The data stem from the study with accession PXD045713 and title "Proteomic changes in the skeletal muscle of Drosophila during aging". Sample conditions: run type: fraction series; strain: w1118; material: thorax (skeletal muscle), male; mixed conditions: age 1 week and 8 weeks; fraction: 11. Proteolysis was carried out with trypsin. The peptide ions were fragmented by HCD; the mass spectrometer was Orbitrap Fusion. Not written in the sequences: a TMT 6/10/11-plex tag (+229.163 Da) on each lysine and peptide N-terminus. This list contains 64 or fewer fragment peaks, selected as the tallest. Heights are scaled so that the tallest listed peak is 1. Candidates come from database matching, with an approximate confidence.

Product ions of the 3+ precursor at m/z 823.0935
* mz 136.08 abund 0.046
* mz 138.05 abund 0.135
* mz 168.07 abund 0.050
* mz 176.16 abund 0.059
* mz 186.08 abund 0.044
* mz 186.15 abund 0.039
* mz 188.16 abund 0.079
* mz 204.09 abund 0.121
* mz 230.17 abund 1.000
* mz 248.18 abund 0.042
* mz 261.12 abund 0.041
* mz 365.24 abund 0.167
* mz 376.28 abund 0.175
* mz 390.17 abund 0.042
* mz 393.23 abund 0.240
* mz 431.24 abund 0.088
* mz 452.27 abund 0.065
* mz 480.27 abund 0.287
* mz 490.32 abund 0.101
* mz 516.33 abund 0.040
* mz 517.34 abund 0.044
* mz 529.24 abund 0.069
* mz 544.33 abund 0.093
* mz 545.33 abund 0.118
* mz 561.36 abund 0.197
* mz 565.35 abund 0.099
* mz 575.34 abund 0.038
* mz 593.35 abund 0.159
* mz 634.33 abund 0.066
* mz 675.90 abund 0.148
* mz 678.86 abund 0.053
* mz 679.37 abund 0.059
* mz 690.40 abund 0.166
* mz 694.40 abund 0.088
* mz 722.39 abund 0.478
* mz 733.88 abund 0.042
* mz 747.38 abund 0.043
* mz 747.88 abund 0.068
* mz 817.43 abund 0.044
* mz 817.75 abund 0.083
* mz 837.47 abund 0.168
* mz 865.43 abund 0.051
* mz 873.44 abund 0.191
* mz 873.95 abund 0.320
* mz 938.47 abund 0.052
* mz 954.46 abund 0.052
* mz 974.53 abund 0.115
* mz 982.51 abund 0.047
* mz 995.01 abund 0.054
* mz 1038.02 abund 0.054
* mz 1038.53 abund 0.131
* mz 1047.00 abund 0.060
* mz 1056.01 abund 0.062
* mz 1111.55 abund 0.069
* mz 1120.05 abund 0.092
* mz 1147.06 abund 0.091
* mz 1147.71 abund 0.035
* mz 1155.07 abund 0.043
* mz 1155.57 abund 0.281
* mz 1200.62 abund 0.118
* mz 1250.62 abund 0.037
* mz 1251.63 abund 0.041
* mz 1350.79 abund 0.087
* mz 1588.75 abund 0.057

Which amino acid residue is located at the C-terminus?
Lysine (K).

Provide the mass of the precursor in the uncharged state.
Neutral mass = 3 × (m/z − 1.00728) = 2466.259 Da.

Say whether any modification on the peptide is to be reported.
No, there is none to report.

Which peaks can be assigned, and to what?
| m/z | ion |
|---|---|
| 376.28 | y1 |
| 490.32 | y2 |
| 561.36 | y3 |
| 690.40 | y4 |
| 837.47 | y5 |
| 974.53 | y6 |
| 1200.62 | y8 |
| 678.86 | y9^2 |
| 873.44 | y12^2 |
| 1038.02 | y15^2 |
| 393.23 | b1 |
| 480.27 | b2 |
| 593.35 | b3 |
| 722.39 | b4 |
| 982.51 | b6 |
| 1111.55 | b7 |
| 634.33 | b8^2 |
| 747.38 | b10^2 |
| 544.33 | y3-NH3 |
| 575.34 | b3-H2O |
| 1250.62 | b8-NH3 |
| 365.24 | a1 |
| 452.27 | a2 |
| 565.35 | a3 |
| 694.40 | a4 |
| 261.12 | internal-PY |
| 390.17 | internal-EPY |
| 136.08 | immonium Y |
| 230.17 | cleaved tag |
| 679.37 | y9^2 iso1 |
| 747.88 | b10^2 iso1 |
| 873.95 | y12^2 iso1 |
| 1038.53 | y15^2 iso1 |
| 1251.63 | b8-NH3 iso1 |

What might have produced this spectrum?
YSIEPYERPEHFEANK, confident, 99%

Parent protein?
CD109 antigen (Tep2, Q9NFV7), residues 330 to 345; number of other genes with the same peptide: 1.